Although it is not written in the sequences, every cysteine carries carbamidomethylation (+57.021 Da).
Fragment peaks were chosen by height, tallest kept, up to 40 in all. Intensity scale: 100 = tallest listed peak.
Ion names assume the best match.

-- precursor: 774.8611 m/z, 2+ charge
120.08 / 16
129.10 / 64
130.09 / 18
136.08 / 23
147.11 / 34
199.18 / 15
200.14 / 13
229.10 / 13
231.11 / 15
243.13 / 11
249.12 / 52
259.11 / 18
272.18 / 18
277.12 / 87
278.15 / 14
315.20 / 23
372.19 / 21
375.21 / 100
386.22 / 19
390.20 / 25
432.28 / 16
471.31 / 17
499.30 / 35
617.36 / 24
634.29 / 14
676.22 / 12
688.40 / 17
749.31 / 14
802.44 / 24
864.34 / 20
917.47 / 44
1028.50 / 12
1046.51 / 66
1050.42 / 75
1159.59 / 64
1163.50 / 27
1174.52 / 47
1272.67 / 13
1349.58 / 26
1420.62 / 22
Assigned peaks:
- y1, 147.11
- y2, 278.15
- y3, 375.21
- y6, 634.29
- y7, 749.31
- y8, 864.34
- y9, 1050.42
- y10, 1163.50
- y11, 1349.58
- y12, 1420.62
- b2, 200.14
- b3, 386.22
- b4, 499.30
- b10, 1174.52
- y1-H2O, 129.10
- y1-NH3, 130.09
- a4, 471.31
- PM internal, 229.10
Peptide call: KAWIWDDSGDPMK, 0.99
Modifications: none
Chemical formula: C70H101N17O21S
Explained intensity: 48%
Bond coverage: 10 of 12
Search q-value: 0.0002
Observed mass: 1547.708 Da
Order not shown by the fragments: S8-D10

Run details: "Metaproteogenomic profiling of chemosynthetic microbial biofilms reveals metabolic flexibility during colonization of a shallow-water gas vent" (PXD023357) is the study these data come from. Experimental condition: organism: microbial mat metagenome (Epsilon- and Gammaproteobacteria); material: filamentous microbial biofilm; setting: shallow-water marine gas vent, about 3 m depth; extract: total protein, Laemmli buffer and urea, in-gel trypsin digest; method: label-free nanoLC-MS/MS, C18, Q Exactive HF, data-dependent acquisition. Proteolysis: trypsin.